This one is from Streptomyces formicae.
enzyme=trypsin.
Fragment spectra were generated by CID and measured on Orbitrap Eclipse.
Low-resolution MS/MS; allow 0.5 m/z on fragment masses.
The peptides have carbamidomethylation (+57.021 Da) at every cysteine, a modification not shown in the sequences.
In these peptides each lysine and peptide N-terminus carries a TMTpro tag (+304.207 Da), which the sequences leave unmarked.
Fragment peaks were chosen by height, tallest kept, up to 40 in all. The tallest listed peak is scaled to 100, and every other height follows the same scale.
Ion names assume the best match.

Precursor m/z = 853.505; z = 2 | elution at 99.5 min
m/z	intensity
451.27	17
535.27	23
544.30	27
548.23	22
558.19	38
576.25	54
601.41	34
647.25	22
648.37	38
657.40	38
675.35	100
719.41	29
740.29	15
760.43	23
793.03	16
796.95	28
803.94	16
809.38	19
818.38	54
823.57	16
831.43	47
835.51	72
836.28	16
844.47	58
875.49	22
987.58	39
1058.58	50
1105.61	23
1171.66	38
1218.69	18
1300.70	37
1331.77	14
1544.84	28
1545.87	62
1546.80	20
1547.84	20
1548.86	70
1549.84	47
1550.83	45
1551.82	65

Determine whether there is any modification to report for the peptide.
Modifications to report: none.

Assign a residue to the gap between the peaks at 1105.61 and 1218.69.
The residue mass of leucine or isoleucine (L/I) is 113.08, which matches the gap of 113.08.

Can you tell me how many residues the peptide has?
Peptide length = 13 residues.

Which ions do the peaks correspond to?
601.41 [y5]; 831.43 [y7]; 987.58 [y9]; 1058.58 [y10]; 1171.66 [y11]; 1300.70 [y12]; 535.27 [b2]; 648.37 [b3]; 719.41 [b4]; 875.49 [b6]; 1105.61 [b8]; 1218.69 [b9]; 1331.77 [b10]; 844.47 [precursor-18^2]

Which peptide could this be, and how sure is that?
TELAGVTELLLSR
Chance of being right: 0.99

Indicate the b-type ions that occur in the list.
b2, b3, b4, b6, b8, b9 and b10.

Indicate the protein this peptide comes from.
Adenine phosphoribosyltransferase (apt, A0A291Q492), residues 2 to 14.